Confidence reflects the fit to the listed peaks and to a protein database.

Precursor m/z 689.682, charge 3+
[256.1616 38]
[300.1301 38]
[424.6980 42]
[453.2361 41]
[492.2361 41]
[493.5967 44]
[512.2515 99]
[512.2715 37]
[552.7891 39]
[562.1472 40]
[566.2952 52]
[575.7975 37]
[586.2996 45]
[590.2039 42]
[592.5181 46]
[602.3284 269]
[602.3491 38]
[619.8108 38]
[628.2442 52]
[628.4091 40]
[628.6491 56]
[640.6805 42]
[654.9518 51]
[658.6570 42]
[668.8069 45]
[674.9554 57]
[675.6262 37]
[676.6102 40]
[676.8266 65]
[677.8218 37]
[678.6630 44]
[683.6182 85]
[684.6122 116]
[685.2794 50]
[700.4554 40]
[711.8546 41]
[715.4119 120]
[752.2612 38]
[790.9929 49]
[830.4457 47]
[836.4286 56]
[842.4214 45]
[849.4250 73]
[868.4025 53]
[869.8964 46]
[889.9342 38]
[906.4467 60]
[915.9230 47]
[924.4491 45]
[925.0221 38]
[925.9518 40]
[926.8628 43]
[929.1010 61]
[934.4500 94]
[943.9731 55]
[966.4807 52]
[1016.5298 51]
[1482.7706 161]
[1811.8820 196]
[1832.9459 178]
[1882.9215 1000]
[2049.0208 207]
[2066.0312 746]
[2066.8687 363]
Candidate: ALANNTTDHLVSDINALRE (99%)
Modifications: none
Formula: C86H143N27O32
Monoisotopic mass: 2066.0392 Da
Bonds covered: 9 of 18
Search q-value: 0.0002
Protein match: Proline iminopeptidase (CCNA_01567, A0A0H3C8E6)
Position in protein: 101-119
Taxon: Caulobacter vibrioides
Observed mass: 2066.024 Da
Peptide ends: one end was not made by the enzyme
Order taken from the database: A1-L2, N5-T6, T7-L10, N15-E19
Ions assigned:
| m/z | ion |
|---|---|
| 602.3284 | y5 |
| 715.4119 | y6 |
| 830.4457 | y7 |
| 1016.5298 | y9 |
| 1482.7706 | y13 |
| 849.4250 | y15^2 |
| 1811.8820 | y16 |
| 906.4467 | y16^2 |
| 1882.9215 | y17 |
| 256.1616 | b3 |
| 575.7975 | b11^2 |
| 676.8266 | b13^2 |
| 300.1301 | int. ANN |

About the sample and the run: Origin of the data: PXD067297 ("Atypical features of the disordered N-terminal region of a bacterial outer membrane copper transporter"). Sample species: Caulobacter vibrioides NA1000. Sample conditions: strain: NA1000; medium: PYE. Digestion was done with trypsin. Analysis was carried out on timsTOF Pro.